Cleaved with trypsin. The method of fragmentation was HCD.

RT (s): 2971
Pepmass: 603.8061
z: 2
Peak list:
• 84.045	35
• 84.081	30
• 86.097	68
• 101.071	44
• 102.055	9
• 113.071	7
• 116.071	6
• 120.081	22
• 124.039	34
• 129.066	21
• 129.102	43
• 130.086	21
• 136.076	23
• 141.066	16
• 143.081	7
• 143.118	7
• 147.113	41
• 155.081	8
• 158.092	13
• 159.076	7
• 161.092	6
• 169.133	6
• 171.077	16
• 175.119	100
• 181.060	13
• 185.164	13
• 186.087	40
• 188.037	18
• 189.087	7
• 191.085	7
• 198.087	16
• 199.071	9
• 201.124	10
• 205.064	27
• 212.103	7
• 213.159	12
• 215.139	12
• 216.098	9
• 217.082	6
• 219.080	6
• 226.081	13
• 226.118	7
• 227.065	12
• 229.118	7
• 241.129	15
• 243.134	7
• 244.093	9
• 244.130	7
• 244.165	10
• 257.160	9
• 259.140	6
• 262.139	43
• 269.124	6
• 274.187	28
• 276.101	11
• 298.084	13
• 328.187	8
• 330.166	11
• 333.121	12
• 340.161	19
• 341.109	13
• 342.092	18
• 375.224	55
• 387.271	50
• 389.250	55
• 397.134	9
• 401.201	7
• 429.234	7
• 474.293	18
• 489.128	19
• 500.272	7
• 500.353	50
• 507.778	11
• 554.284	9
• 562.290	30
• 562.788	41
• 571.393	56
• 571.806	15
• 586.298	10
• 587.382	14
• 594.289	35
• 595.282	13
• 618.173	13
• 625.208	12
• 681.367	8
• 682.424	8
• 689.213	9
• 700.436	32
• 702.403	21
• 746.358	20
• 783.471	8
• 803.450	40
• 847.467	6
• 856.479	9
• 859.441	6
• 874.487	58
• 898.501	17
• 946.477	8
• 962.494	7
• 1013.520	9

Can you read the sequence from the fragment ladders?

The precursor, m/z 603.8061 with charge state 2+, has neutral mass 1205.598 Da.

Reading the y ions from the C-terminus, with water plus a proton (19.018) as the start:
y1 147.113: +128.095 = K
y2 262.139: +115.026 = D
y3 375.224: +113.085 = L/I
y4 474.293: +99.069 = V
y6 702.403: +228.110 = a gap that may be D + L/I, or E + V, or M + P (this step gives no order)
y7 803.450: +101.047 = T
y8 874.487: +71.037 = A
From the last y ion to the intact peptide (MH+): 332.12 = an unresolved gap

b ladder, read from the N-terminal end, beginning with a proton (1.007):
b ion 129.066: +128.059 = a gap that may be Q, or A + G (this step gives no order)
b ion 186.087: +57.021 = G
b ion 333.121: +147.034 = M(+15.99)

That gives <gap 128.059>GM[Oxidation]AT<gap 228.110>VLDK; these steps do not settle the rest. Each L may be isoleucine.

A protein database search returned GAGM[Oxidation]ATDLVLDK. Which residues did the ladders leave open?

- GA: calculated 128.059, observed 128.059
- DL: calculated 228.111, observed 228.110
Its calculated mass is 1205.596 Da, and the precursor gives 1205.598.

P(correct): 0.99
Fragment annotation:
| m/z | ion |
|---|---|
| 84.081 | Imm-K-17 |
| 86.097 | Imm-L/I |
| 101.071 | a2 |
| 129.066 | b2 |
| 129.102 | y1-18 |
| 130.086 | y1-17 |
| 147.113 | y1 |
| 158.092 | a3 |
| 186.087 | b3 |
| 244.130 | y2-18 |
| 262.139 | y2 |
| 269.124 | b4-64 |
| 276.101 | internal AGM[Oxidation] |
| 328.187 | internal DLV |
| 330.166 | internal TDL |
| 333.121 | b4 |
| 340.161 | b5-64 |
| 375.224 | y3 |
| 401.201 | internal ATDL |
| 429.234 | y8-17^2 |
| 474.293 | y4 |
| 571.806 | precursor-64^2 |
| 702.403 | y6 |
| 803.450 | y7 |
| 856.479 | y8-18 |
| 874.487 | y8 |